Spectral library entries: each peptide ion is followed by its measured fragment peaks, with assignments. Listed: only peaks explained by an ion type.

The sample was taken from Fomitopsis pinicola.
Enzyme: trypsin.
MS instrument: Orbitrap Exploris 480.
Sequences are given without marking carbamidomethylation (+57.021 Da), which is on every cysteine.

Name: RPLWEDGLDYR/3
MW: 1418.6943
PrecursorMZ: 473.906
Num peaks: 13
136.076 46 imm. Y
159.092 43 imm. W
175.119 28 y1
254.161 37 b2
277.162 11 b4(2+)
338.181 100 y2
367.245 49 b3
453.210 52 y3
525.327 25 a4
553.323 38 b4
623.316 27 y5
738.343 25 y6
854.411 16 b7
Certainty: confident

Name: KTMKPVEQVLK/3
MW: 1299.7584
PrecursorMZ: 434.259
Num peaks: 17
129.102 100 y1-H2O
130.086 23 y1-NH3
147.113 23 y1
230.149 3 b2
260.197 6 y2
357.177 4 int. VEQ
357.876 8 y9(3+)
428.586 9 parent-NH3(3+)
454.232 6 int. PVEQ
463.245 6 b8-NH3(2+)
487.326 3 y4
553.294 8 int. PVEQV
586.839 6 y10(2+)
616.365 7 y5
715.438 5 y6
812.485 39 y7
940.581 6 y8
Certainty: confident

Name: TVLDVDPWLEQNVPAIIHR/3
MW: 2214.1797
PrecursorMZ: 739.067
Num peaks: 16
159.091 11 imm. W
173.128 100 a2
175.119 17 y1
201.123 44 b2
261.161 18 y4-NH3(2+)
397.222 7 int. PWL
425.255 7 y3
498.238 5 int. VDPW
706.435 70 y6
768.372 18 int. PWLEQN
786.939 10 y13(2+)
805.507 12 y7
919.541 12 y8
1047.605 17 y9
1176.646 16 y10
1289.743 9 y11
Certainty: confident

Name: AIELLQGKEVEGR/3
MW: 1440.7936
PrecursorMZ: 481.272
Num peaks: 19
157.134 100 a2
175.119 17 y1
185.129 27 b2
232.142 14 y2
361.184 8 y3
387.705 10 y7(2+)
442.733 15 y8-H2O(2+)
443.227 24 y4-NH3
451.742 13 y8(2+)
460.254 9 y4
508.284 21 y9(2+)
564.826 16 y10(2+)
589.297 19 y5
620.341 17 y11-H2O(2+)
629.346 22 y11(2+)
774.414 43 y7
885.449 14 y8-NH3
902.474 32 y8
1015.555 14 y9
Certainty: confident